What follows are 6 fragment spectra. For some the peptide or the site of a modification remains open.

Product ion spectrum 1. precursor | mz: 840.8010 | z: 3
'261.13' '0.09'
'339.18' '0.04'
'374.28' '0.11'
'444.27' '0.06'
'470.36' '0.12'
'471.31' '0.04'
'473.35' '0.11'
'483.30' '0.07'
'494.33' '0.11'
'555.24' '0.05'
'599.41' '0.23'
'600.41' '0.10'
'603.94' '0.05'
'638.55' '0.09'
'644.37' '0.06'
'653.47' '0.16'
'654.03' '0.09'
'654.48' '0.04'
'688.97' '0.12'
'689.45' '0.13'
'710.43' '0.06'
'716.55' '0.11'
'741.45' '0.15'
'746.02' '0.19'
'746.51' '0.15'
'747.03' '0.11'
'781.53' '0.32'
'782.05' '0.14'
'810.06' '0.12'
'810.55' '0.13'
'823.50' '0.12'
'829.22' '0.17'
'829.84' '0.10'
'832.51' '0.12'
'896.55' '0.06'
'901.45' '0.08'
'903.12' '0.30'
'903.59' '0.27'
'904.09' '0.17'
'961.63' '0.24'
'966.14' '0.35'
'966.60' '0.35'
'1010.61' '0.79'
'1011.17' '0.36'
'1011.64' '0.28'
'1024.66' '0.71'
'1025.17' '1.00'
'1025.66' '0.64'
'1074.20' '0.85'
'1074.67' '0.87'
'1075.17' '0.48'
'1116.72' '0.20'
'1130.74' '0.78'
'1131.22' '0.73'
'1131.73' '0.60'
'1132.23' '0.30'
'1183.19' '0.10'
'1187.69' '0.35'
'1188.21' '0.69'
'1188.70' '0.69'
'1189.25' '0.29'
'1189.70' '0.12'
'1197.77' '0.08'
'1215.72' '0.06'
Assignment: RAIEEPLRQIVANAGGEGSVVLNK
Probability correct: 0.99
Mods: none
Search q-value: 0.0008
Order taken from the database: R1-E4, P6-R8, Q9-I10, G16-E17, G18-V20
Fragment ions:
'261.13' '0.09' = y2
'339.18' '0.04' = unassigned
'374.28' '0.11' = y3
'444.27' '0.06' = unassigned
'470.36' '0.12' = b4
'471.31' '0.04' = b4 isotope
'473.35' '0.11' = y4
'483.30' '0.07' = b8++
'494.33' '0.11' = unassigned
'555.24' '0.05' = y5-NH3
'599.41' '0.23' = b5
'600.41' '0.10' = b5 isotope
'603.94' '0.05' = b10++
'638.55' '0.09' = unassigned
'644.37' '0.06' = unassigned
'653.47' '0.16' = b11++
'654.03' '0.09' = unassigned
'654.48' '0.04' = unassigned
'688.97' '0.12' = b12++
'689.45' '0.13' = unassigned
'710.43' '0.06' = unassigned
'716.55' '0.11' = y7
'741.45' '0.15' = unassigned
'746.02' '0.19' = b13++
'746.51' '0.15' = unassigned
'747.03' '0.11' = unassigned
'781.53' '0.32' = b14++
'782.05' '0.14' = unassigned
'810.06' '0.12' = b15++
'810.55' '0.13' = unassigned
'823.50' '0.12' = unassigned
'829.22' '0.17' = unassigned
'829.84' '0.10' = unassigned
'832.51' '0.12' = unassigned
'896.55' '0.06' = unassigned
'901.45' '0.08' = unassigned
'903.12' '0.30' = b17++
'903.59' '0.27' = unassigned
'904.09' '0.17' = unassigned
'961.63' '0.24' = y19++
'966.14' '0.35' = b19-H2O++
'966.60' '0.35' = unassigned
'1010.61' '0.79' = unassigned
'1011.17' '0.36' = unassigned
'1011.64' '0.28' = unassigned
'1024.66' '0.71' = b20++
'1025.17' '1.00' = unassigned
'1025.66' '0.64' = unassigned
'1074.20' '0.85' = b21++
'1074.67' '0.87' = unassigned
'1075.17' '0.48' = unassigned
'1116.72' '0.20' = unassigned
'1130.74' '0.78' = b22++
'1131.22' '0.73' = unassigned
'1131.73' '0.60' = unassigned
'1132.23' '0.30' = unassigned
'1183.19' '0.10' = unassigned
'1187.69' '0.35' = b23++
'1188.21' '0.69' = unassigned
'1188.70' '0.69' = b10-H2O
'1189.25' '0.29' = unassigned
'1189.70' '0.12' = unassigned
'1197.77' '0.08' = y13-H2O
'1215.72' '0.06' = y13

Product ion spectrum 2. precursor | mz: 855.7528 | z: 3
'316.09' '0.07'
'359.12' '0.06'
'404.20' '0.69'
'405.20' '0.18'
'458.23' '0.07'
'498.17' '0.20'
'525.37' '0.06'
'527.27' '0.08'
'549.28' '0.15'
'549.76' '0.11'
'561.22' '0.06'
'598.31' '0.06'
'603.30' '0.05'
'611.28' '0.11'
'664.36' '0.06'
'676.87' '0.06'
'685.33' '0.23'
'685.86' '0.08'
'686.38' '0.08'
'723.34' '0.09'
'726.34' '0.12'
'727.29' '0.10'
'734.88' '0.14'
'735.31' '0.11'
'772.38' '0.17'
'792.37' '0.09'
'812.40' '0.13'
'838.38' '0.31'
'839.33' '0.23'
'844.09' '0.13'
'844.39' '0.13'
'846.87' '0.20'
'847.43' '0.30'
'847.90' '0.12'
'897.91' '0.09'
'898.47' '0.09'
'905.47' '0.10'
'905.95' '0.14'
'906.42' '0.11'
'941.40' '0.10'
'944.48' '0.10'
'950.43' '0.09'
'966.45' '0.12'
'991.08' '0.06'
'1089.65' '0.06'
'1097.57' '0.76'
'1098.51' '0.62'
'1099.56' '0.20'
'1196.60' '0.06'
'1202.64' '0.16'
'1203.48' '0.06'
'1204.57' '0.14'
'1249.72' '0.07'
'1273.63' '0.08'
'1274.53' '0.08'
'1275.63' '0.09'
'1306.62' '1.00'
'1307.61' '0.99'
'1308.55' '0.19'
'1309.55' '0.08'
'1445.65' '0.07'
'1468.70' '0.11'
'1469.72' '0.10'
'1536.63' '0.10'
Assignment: QAEEQGLSTPQAEVPDLSPLQDGR
Probability correct: 0.90
Mods: none
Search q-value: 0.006
Order taken from the database: Q1-L7, S8-T9, P10-E13, P15-L17, P19-R24
Fragment ions:
'316.09' '0.07' = unassigned
'359.12' '0.06' = unassigned
'404.20' '0.69' = unassigned
'405.20' '0.18' = unassigned
'458.23' '0.07' = unassigned
'498.17' '0.20' = unassigned
'525.37' '0.06' = unassigned
'527.27' '0.08' = unassigned
'549.28' '0.15' = y10++
'549.76' '0.11' = unassigned
'561.22' '0.06' = unassigned
'598.31' '0.06' = unassigned
'603.30' '0.05' = unassigned
'611.28' '0.11' = unassigned
'664.36' '0.06' = unassigned
'676.87' '0.06' = unassigned
'685.33' '0.23' = y6
'685.86' '0.08' = unassigned
'686.38' '0.08' = unassigned
'723.34' '0.09' = unassigned
'726.34' '0.12' = unassigned
'727.29' '0.10' = unassigned
'734.88' '0.14' = b14++
'735.31' '0.11' = unassigned
'772.38' '0.17' = y7
'792.37' '0.09' = unassigned
'812.40' '0.13' = unassigned
'838.38' '0.31' = unassigned
'839.33' '0.23' = unassigned
'844.09' '0.13' = unassigned
'844.39' '0.13' = unassigned
'846.87' '0.20' = unassigned
'847.43' '0.30' = unassigned
'847.90' '0.12' = unassigned
'897.91' '0.09' = b17++
'898.47' '0.09' = unassigned
'905.47' '0.10' = y17++
'905.95' '0.14' = unassigned
'906.42' '0.11' = unassigned
'941.40' '0.10' = b18++
'944.48' '0.10' = b9
'950.43' '0.09' = unassigned
'966.45' '0.12' = unassigned
'991.08' '0.06' = unassigned
'1089.65' '0.06' = unassigned
'1097.57' '0.76' = y10
'1098.51' '0.62' = y10 isotope
'1099.56' '0.20' = unassigned
'1196.60' '0.06' = y11
'1202.64' '0.16' = unassigned
'1203.48' '0.06' = unassigned
'1204.57' '0.14' = unassigned
'1249.72' '0.07' = unassigned
'1273.63' '0.08' = unassigned
'1274.53' '0.08' = unassigned
'1275.63' '0.09' = unassigned
'1306.62' '1.00' = unassigned
'1307.61' '0.99' = unassigned
'1308.55' '0.19' = unassigned
'1309.55' '0.08' = unassigned
'1445.65' '0.07' = unassigned
'1468.70' '0.11' = b14
'1469.72' '0.10' = b14 isotope
'1536.63' '0.10' = unassigned

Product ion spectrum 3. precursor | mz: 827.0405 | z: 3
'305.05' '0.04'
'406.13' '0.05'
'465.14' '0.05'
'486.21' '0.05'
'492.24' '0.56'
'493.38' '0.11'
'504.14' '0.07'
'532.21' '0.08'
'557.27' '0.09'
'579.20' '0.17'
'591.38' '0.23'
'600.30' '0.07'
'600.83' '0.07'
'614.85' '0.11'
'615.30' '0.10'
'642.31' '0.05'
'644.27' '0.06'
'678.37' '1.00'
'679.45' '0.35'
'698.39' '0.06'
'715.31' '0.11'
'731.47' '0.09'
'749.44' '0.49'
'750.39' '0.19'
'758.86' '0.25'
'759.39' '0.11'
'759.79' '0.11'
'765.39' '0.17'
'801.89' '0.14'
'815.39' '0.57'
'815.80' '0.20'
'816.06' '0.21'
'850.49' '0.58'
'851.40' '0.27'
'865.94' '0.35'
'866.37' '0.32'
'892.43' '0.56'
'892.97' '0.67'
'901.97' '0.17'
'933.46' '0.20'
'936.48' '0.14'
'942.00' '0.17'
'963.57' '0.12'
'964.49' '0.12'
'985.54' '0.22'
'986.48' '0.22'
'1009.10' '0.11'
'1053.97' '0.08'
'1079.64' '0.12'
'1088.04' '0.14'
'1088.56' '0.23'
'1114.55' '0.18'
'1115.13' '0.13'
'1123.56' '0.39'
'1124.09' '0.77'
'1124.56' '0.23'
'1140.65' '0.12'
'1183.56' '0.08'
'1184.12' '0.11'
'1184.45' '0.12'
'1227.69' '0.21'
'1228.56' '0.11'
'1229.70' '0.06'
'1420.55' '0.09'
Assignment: no confident match

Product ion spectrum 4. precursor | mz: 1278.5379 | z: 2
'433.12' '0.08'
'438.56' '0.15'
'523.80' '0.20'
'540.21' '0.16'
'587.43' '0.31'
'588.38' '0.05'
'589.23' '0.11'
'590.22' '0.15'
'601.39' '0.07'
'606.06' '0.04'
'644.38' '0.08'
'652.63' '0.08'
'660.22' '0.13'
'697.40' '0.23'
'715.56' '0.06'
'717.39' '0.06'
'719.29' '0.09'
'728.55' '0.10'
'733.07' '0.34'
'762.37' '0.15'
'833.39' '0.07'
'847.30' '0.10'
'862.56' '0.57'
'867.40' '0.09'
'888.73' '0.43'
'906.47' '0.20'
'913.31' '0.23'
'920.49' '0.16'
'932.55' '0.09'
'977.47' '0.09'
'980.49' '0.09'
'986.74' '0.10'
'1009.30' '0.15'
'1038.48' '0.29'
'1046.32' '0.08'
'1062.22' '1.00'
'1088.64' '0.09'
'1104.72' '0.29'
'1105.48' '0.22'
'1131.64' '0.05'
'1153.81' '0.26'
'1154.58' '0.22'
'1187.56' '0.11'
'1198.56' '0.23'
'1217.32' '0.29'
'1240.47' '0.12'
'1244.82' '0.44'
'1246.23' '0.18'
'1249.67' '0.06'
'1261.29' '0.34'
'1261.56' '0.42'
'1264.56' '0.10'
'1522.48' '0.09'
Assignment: unassigned

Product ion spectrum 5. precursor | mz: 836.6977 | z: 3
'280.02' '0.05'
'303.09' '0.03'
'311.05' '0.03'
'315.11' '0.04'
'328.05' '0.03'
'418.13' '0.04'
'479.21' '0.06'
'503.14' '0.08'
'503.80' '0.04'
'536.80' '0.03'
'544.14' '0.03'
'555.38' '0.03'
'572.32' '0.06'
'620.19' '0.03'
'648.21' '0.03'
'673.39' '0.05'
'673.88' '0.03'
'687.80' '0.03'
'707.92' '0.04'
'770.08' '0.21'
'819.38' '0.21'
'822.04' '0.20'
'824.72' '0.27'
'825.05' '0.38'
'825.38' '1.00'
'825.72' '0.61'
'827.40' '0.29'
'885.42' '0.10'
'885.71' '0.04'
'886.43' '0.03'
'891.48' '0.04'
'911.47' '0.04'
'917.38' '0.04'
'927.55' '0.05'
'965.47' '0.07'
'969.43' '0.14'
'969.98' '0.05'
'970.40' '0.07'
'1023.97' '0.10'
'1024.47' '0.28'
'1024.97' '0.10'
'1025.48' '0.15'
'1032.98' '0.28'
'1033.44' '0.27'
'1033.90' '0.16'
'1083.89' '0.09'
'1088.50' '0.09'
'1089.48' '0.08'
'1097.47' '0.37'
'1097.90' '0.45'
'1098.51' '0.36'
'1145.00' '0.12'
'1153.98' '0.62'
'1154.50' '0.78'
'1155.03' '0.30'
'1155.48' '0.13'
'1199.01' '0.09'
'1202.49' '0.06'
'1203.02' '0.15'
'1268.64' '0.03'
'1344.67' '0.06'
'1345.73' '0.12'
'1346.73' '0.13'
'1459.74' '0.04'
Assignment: unknown

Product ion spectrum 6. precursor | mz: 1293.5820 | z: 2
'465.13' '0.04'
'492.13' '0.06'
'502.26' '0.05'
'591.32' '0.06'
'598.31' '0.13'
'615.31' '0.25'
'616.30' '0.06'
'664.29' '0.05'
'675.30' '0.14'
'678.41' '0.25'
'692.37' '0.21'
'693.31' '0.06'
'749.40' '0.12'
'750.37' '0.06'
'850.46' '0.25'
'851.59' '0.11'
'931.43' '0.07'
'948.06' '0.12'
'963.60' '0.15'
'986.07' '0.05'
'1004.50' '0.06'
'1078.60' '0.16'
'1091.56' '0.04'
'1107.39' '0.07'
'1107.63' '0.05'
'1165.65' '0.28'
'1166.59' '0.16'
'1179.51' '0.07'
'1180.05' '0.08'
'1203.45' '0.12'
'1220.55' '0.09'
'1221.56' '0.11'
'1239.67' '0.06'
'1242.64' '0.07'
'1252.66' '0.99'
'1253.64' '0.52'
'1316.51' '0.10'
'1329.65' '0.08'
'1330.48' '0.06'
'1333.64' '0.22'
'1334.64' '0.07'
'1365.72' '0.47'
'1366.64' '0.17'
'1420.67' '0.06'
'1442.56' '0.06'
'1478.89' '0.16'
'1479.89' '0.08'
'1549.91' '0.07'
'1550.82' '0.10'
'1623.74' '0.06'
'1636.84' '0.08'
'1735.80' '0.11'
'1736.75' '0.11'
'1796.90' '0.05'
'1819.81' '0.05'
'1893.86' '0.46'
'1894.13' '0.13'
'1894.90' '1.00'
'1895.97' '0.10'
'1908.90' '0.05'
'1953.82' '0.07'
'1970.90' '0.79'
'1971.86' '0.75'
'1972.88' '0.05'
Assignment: unidentified

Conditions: Part of a biomining project studying planktonic and biofilm cells of acidophilic bacteria during bioleaching of chalcopyrite, with single and mixed species cultures and different inoculation orders. This dataset covers the proteome of planktonic Sulfobacillus thermosulfidooxidans cells. Acetone-precipitated cell pellets dissolved in urea/thiourea, reduced (DTT), alkylated (iodoacetamide), digested with Lys-C then trypsin, STAGE tips; nanoACQUITY UPLC HSS T3 column, 180 min gradient, LTQ Orbitrap Elite positive mode, CID ion trap MS/MS. The sample: organism: Sulfobacillus thermosulfidooxidans; strain: DSM 9293; genome: GCF_900176145.1; material: planktonic cells. Digestion enzyme: trypsin. Analysis was carried out on LTQ Orbitrap Elite. MS2 resolution: low (0.5 m/z tolerance).